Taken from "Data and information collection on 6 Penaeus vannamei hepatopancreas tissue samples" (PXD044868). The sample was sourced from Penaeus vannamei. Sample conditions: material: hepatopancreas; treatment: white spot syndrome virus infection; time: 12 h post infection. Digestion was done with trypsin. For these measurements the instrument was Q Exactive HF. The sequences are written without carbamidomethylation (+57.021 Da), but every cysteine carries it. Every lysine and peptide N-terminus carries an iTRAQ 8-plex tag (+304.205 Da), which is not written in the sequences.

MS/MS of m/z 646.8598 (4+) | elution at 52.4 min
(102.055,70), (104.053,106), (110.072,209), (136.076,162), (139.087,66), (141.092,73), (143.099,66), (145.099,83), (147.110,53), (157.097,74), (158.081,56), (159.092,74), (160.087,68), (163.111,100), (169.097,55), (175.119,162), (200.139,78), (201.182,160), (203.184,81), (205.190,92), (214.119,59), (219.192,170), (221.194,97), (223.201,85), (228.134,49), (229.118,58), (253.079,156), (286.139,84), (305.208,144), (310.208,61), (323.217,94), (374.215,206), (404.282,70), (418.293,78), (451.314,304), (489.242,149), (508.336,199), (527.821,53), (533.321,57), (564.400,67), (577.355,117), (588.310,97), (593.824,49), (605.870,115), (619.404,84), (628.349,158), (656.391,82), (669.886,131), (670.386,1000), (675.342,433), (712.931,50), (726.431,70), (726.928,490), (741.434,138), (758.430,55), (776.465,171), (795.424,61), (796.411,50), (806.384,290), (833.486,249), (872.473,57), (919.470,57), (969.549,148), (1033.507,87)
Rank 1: KESTVGEIVNLMSVDAQR, 0.99
PTMs: only the fixed ones; Chemical formula: C96[13C]14H190N30[15N]2O36S; Precursor mass error: -2.0 ppm; Matched intensity: 50%; Bonds covered: 13 of 17; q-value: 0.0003; Protein: Putative multidrug resistance-associated protein 1 isoform X4 (C7M84_008476, A0A423T9H1); Position in protein: 128-145; Residues the ladder does not order: K1-T4, A16-Q17
Annotation:
ion	m/z
E immonium	102.055
M immonium	104.053
int VG	157.097
y1	175.119
int NL-CO	200.139
int VN	214.119
int NL	228.134
int VGE	286.139
y3	374.215
y4	489.242
b4²⁺	527.821
b5²⁺	577.355
y5	588.310
b6²⁺	605.870
b7²⁺	670.386
y6	675.342
b8²⁺	726.928
b9²⁺	776.465
y7	806.384
b10²⁺	833.486
y8	919.470
y9	1033.507